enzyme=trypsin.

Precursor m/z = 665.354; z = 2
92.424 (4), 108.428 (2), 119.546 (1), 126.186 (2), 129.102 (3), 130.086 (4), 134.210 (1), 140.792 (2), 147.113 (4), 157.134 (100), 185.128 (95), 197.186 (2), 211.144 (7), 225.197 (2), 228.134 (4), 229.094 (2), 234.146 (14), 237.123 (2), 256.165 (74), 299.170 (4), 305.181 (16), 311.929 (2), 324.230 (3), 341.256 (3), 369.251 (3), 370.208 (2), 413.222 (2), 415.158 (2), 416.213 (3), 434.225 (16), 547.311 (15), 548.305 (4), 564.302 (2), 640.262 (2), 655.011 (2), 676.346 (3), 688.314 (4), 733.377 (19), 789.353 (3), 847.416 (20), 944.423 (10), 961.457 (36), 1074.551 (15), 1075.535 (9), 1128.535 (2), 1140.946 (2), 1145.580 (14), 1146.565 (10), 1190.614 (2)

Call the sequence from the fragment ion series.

Precursor: m/z 665.354; charge: 2+; neutral mass: 1328.693 Da.

y fragments, read from the C-terminus, starting with one water and one proton (19.018):
y1 147.113: +128.095 = K
y2 234.146: +87.033 = S
y3 305.181: +71.035 = A
y4 434.225: +129.044 = E
y5 547.311: +113.086 = L/I
y6 676.346: +129.035 = E
y7 733.377: +57.031 = G
y8 847.416: +114.039 = N
y9 961.457: +114.041 = N
y10 1074.551: +113.094 = L/I
y11 1145.580: +71.029 = A
MH+ exceeds the last y ion by 184.12, corresponding to a gap that could be A + L/I

b ions: N-terminus first, starting mass one proton (1.007):
b2 185.128: +184.121 = a gap that could be A + L/I
b3 256.165: +71.037 = A
b4 369.251: +113.086 = L/I

What the steps support is (184.121 Da)ALNNGELEASK; they leave the rest open. L is written for L/I.

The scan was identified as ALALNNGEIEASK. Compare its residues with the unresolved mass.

184.121 = AL (calculated 184.121)
The whole peptide comes to 1328.694 Da, against 1328.693 measured.

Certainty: 0.99
Ions assigned:
147.113 y1
234.146 y2
305.181 y3
434.225 y4
547.311 y5
676.346 y6
733.377 y7
847.416 y8
961.457 y9
1074.551 y10
1145.580 y11
185.128 b2
256.165 b3
369.251 b4
129.102 y1-H2O
130.086 y1-NH3
416.213 y4-H2O
944.423 y9-NH3
1128.535 y11-NH3
157.134 a2
341.256 a4
228.134 int. LN
229.094 int. NN
299.170 int. ALN
415.158 int. NNGE